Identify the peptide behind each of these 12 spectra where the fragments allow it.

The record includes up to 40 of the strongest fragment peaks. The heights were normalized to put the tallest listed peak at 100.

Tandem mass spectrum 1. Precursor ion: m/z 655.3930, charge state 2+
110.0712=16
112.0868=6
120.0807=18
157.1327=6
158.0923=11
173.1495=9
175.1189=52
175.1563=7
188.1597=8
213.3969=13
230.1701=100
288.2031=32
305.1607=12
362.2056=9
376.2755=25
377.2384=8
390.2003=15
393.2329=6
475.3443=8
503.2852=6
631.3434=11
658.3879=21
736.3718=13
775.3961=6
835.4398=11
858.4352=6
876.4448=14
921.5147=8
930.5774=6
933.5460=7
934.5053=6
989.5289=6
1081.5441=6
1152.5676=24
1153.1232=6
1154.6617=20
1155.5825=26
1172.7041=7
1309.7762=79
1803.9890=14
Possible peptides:
1. [TMT6plex]-FTEEVVK[TMT6plex] | 90%
Mods: a TMT 6/10/11-plex tag on the N-terminus and a TMT 6/10/11-plex tag on K7 | Explained intensity: 41% | Cleavages seen: 4 of 6 | Neutral mass: 1308.771 Da | Residues the ladder does not order: T2-E4
Explained peaks: 376.2755 y1, 475.3443 y2, 933.5460 y6, 377.2384 b1, 736.3718 b4, 835.4398 b5, 934.5053 b6, 1309.7762 precursor, 120.0807 immonium F, 230.1701 tag ion

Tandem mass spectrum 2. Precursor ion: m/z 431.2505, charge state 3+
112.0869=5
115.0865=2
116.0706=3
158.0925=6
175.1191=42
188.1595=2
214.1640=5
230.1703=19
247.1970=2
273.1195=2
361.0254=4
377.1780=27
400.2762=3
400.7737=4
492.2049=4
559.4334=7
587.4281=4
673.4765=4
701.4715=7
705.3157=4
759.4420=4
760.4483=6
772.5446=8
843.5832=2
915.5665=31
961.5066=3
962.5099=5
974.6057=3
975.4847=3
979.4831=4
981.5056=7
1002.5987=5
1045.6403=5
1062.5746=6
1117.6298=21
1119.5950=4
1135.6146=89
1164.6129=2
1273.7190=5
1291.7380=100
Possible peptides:
1. [TMT6plex]-K[TMT6plex]NVDSDR | 99%
Mods: a TMT 6/10/11-plex tag on the N-terminus and a TMT 6/10/11-plex tag on K1 | Explained intensity: 65% | Cleavages seen: 6 of 6 | Neutral mass: 1290.730 Da | Residues the ladder does not order: none
Explained peaks: 175.1191 y1, 377.1780 y3, 492.2049 y4, 705.3157 y6, 587.4281 b1, 701.4715 b2, 400.7737 b3²⁺, 915.5665 b4, 1002.5987 b5, 1117.6298 b6, 158.0925 y1-NH3, 273.1195 y2-NH3, 559.4334 a1, 673.4765 a2, 772.5446 a3, 974.6057 a5, 1291.7380 precursor, 112.0869 immonium R-NH3, 230.1703 tag ion

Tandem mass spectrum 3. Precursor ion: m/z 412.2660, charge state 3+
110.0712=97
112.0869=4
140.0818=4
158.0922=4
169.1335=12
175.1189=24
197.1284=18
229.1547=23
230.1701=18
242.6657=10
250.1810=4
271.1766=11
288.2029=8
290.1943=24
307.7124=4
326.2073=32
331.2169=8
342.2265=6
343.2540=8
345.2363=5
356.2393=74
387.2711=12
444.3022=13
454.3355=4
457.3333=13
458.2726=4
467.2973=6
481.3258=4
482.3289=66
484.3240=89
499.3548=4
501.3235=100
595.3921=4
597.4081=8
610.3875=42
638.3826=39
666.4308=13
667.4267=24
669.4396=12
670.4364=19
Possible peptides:
1. [TMT6plex]-TLGHLPVIR | 99%
Mods: a TMT 6/10/11-plex tag on the N-terminus | Explained intensity: 60% | Cleavages seen: 8 of 8 | Neutral mass: 1233.776 Da | Residues the ladder does not order: none
Explained peaks: 175.1189 y1, 288.2029 y2, 387.2711 y3, 484.3240 y4, 242.6657 y4²⁺, 597.4081 y5, 331.2169 b1, 444.3022 b2, 501.3235 b3, 638.3826 b4, 158.0922 y1-NH3, 271.1766 y2-NH3, 467.2973 y4-NH3, 610.3875 a4, 169.1335 int PV-CO, 197.1284 int PV, 110.0712 immonium H, 112.0869 immonium R-NH3, 230.1701 tag ion

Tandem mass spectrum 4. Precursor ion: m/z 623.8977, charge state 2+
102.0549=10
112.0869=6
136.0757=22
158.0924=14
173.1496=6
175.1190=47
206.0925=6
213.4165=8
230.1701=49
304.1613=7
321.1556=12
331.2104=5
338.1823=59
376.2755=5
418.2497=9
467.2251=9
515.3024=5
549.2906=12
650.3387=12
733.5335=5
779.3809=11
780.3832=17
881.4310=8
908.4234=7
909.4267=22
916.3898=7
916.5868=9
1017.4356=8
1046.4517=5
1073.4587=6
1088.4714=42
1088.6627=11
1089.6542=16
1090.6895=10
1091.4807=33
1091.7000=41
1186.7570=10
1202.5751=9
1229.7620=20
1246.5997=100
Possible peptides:
1. [TMT6plex]-SK[TMT6plex]LEVGR | 55%
2. [TMT6plex]-K[TMT6plex]LSEVGR | 15%
Neutral mass: 1245.781 Da
Explained peaks (top candidate): 175.1190 y1, 331.2104 y3, 916.5868 b4, 158.0924 y1-NH3, 102.0549 immonium E, 112.0869 immonium R-NH3, 230.1701 tag ion

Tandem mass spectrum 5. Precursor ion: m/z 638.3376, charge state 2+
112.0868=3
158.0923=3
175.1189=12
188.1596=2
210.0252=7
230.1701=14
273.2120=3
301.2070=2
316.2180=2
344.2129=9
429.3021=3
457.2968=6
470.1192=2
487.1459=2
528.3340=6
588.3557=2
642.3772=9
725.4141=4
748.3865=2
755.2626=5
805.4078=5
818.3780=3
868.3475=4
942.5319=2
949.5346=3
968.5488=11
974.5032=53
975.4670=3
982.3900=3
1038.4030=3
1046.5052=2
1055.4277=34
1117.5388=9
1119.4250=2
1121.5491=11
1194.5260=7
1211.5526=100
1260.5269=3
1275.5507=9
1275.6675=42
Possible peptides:
1. [TMT6plex]-ASSLC[Carbamidomethyl]GPAQR | 90%
Mods: a TMT 6/10/11-plex tag on the N-terminus and carbamidomethylation on C5 | Explained intensity: 23% | Cleavages seen: 5 of 9 | Neutral mass: 1274.661 Da | Residues the ladder does not order: S2-L4, P7-Q9
Explained peaks: 175.1189 y1, 975.4670 y9, 301.2070 b1, 588.3557 b4, 748.3865 b5, 805.4078 b6, 158.0923 y1-NH3, 273.2120 a1, 1275.6675 precursor, 112.0868 immonium R-NH3, 230.1701 tag ion

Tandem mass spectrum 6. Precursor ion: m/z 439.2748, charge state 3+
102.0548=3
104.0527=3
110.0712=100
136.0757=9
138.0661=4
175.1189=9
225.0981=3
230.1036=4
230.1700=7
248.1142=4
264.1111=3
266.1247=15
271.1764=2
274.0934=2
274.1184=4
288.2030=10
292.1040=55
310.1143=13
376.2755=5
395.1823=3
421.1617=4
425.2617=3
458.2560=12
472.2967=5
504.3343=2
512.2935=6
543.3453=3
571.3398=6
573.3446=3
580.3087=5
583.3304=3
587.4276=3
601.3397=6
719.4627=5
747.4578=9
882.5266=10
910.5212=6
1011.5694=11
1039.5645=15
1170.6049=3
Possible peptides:
1. [TMT6plex]-K[TMT6plex]QESPIR | 85%
Mods: a TMT 6/10/11-plex tag on the N-terminus and a TMT 6/10/11-plex tag on K1 | Explained intensity: 9% | Cleavages seen: 3 of 6 | Neutral mass: 1314.803 Da | Residues the ladder does not order: Q2-P5
Explained peaks: 175.1189 y1, 288.2030 y2, 587.4276 b1, 271.1764 y2-NH3, 102.0548 immonium E, 230.1700 tag ion

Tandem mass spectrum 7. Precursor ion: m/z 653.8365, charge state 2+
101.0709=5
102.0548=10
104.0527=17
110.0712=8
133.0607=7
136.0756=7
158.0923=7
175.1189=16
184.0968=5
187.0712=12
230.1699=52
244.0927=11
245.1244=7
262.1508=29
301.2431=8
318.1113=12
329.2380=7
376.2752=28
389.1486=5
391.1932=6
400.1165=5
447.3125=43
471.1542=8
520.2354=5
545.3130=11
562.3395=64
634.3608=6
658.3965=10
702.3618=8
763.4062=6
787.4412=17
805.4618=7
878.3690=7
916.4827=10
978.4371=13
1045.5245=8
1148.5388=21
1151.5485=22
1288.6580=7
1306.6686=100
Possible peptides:
1. [TMT6plex]-VSELEEESR | 99%
Mods: a TMT 6/10/11-plex tag on the N-terminus | Explained intensity: 49% | Cleavages seen: 7 of 8 | Neutral mass: 1305.658 Da | Residues the ladder does not order: S2-E3
Explained peaks: 175.1189 y1, 262.1508 y2, 391.1932 y3, 520.2354 y4, 978.4371 y8, 329.2380 b1, 545.3130 b3, 658.3965 b4, 787.4412 b5, 916.4827 b6, 1045.5245 b7, 158.0923 y1-NH3, 245.1244 y2-NH3, 301.2431 a1, 1306.6686 precursor, 102.0548 immonium E, 230.1699 tag ion

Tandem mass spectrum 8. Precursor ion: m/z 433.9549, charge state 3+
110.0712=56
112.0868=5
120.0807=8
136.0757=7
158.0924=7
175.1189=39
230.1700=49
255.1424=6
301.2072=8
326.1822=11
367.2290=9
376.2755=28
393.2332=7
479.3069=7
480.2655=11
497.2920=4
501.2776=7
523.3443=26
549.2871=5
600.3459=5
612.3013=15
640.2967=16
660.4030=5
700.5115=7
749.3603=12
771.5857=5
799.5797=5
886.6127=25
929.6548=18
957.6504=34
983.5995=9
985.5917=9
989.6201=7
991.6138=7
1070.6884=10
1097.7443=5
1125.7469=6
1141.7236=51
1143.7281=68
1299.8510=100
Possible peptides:
1. [TMT6plex]-LK[TMT6plex]VSAPAR | 99%
Mods: a TMT 6/10/11-plex tag on the N-terminus and a TMT 6/10/11-plex tag on K2 | Explained intensity: 47% | Cleavages seen: 6 of 7 | Neutral mass: 1298.843 Da | Residues the ladder does not order: P6-A7
Explained peaks: 175.1189 y1, 501.2776 y5, 600.3459 y6, 479.3069 y7²⁺, 700.5115 b2, 799.5797 b3, 886.6127 b4, 957.6504 b5, 1125.7469 b7, 158.0924 y1-NH3, 326.1822 y3-NH3, 771.5857 a3, 929.6548 a5, 1097.7443 a7, 1299.8510 precursor, 112.0868 immonium R-NH3, 230.1700 tag ion

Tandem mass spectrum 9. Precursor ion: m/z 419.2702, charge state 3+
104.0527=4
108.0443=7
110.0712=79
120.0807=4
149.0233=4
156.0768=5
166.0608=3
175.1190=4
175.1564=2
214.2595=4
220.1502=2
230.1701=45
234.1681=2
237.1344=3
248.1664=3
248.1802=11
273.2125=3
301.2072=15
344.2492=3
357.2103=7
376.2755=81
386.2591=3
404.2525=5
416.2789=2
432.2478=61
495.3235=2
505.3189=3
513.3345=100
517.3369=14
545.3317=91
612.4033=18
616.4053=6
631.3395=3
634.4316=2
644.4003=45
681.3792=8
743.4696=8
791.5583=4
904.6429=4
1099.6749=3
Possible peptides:
1. [TMT6plex]-AMLVVHK[TMT6plex] | 99%
Mods: a TMT 6/10/11-plex tag on the N-terminus and a TMT 6/10/11-plex tag on K7 | Explained intensity: 86% | Cleavages seen: 6 of 6 | Neutral mass: 1254.789 Da | Residues the ladder does not order: none
Explained peaks: 376.2755 y1, 513.3345 y2, 612.4033 y3, 301.2072 b1, 432.2478 b2, 545.3317 b3, 644.4003 b4, 743.4696 b5, 495.3235 y2-H2O, 273.2125 a1, 404.2525 a2, 517.3369 a3, 616.4053 a4, 237.1344 int VH, 104.0527 immonium M, 110.0712 immonium H, 230.1701 tag ion

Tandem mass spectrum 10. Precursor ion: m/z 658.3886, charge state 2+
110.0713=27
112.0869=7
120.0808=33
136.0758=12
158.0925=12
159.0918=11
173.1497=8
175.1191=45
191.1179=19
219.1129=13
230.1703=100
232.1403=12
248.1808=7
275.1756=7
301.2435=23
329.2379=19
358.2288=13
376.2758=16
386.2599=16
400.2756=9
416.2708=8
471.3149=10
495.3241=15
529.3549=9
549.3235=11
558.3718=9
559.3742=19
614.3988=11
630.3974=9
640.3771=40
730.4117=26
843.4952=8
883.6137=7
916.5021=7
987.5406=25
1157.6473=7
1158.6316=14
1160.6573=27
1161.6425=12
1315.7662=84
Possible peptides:
1. [TMT6plex]-VAAMGALQGLR | 99%
Mods: a TMT 6/10/11-plex tag on the N-terminus | Explained intensity: 54% | Cleavages seen: 6 of 10 | Neutral mass: 1314.763 Da | Residues the ladder does not order: M4-A6, Q8-L10
Explained peaks: 175.1191 y1, 916.5021 y9, 987.5406 y10, 329.2379 b1, 400.2756 b2, 471.3149 b3, 730.4117 b6, 843.4952 b7, 158.0925 y1-NH3, 640.3771 y6-NH3, 301.2435 a1, 1315.7662 precursor, 112.0869 immonium R-NH3, 230.1703 tag ion

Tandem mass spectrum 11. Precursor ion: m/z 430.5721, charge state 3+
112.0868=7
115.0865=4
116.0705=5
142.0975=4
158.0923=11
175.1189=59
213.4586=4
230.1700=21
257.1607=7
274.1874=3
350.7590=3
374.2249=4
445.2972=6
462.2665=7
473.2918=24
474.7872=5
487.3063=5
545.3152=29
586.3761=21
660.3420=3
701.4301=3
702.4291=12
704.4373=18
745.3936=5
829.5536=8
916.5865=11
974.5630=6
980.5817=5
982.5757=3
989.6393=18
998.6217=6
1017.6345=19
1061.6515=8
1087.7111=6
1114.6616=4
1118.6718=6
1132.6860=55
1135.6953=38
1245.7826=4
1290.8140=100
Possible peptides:
1. [TMT6plex]-TLADDVRDR | 90%
Mods: a TMT 6/10/11-plex tag on the N-terminus | Explained intensity: 24% | Cleavages seen: 3 of 8 | Neutral mass: 1288.694 Da | Residues the ladder does not order: T1-D4, V6-D8
Explained peaks: 175.1189 y1, 545.3152 y4, 660.3420 y5, 745.3936 b5, 158.0923 y1-NH3, 112.0868 immonium R-NH3, 230.1700 tag ion

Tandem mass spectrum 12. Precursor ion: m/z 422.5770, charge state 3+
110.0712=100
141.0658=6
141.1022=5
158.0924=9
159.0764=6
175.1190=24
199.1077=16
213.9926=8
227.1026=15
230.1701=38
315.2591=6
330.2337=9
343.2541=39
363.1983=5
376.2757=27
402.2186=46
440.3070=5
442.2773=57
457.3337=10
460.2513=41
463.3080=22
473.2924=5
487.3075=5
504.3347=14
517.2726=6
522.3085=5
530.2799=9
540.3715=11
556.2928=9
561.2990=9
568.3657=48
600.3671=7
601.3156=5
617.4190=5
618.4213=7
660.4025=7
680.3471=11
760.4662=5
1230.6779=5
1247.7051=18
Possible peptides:
1. [TMT6plex]-LPQHTPTSR | 99%
Mods: a TMT 6/10/11-plex tag on the N-terminus | Explained intensity: 53% | Cleavages seen: 7 of 8 | Neutral mass: 1264.709 Da | Residues the ladder does not order: T7-S8
Explained peaks: 175.1190 y1, 363.1983 y3, 460.2513 y4, 561.2990 y5, 343.2541 b1, 440.3070 b2, 568.3657 b3, 158.0924 y1-NH3, 680.3471 y6-H2O, 315.2591 a1, 540.3715 a3, 199.1077 int TP, 110.0712 immonium H, 230.1701 tag ion

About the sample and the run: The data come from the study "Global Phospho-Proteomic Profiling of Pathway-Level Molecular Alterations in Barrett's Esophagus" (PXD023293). Source species: Homo sapiens. Proteins were proteolysed with trypsin. Mass spectrometer used: Q Exactive HF-X. Fragments with a clear isotope pattern were recalculated as singly charged ions.